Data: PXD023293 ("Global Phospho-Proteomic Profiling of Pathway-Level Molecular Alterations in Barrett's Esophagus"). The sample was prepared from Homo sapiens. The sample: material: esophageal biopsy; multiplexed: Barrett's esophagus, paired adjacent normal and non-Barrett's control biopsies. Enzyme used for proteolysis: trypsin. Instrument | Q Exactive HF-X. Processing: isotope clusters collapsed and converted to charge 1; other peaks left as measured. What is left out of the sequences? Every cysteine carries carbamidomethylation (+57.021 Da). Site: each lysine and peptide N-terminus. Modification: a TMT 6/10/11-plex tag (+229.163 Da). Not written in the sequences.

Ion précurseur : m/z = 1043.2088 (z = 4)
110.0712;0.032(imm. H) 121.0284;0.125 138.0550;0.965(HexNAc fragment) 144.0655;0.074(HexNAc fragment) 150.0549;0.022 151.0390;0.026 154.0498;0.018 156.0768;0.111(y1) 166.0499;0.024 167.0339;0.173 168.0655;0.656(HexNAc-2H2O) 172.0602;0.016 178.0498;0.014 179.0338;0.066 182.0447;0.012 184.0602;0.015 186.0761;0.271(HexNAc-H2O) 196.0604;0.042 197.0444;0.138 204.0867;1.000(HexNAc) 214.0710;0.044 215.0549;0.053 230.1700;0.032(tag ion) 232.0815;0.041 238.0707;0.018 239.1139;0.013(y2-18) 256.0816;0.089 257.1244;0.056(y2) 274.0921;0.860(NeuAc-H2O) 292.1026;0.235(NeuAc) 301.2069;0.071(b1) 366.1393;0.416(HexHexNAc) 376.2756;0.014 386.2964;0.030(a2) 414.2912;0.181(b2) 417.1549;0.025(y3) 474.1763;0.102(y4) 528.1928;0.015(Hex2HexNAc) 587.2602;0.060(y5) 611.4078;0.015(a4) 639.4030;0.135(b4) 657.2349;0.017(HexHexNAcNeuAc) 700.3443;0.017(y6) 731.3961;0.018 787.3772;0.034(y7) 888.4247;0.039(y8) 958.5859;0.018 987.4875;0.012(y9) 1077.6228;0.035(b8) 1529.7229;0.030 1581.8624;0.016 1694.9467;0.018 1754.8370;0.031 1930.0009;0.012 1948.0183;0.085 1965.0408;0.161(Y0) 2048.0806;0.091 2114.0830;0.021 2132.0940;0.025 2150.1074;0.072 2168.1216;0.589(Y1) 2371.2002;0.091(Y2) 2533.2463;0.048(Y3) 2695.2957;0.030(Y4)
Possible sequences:
  ALPQPQN[Glycan:HexNAc4Hex5NeuAc2]VTSLLGCTH (0.90)
Chemical formula: C166[13C]4H278N29[15N]O87S | Calculated mass: 4168.8077 Da | Error: -0.4 ppm | Intensity explained: 82% | Backbone bonds with an ion: 12 of 15 | Protein: Hemopexin (HPX, P02790) | Measured neutral mass: 4168.806 Da | Order not fixed by the main ion series: P3-Q4, P5-N7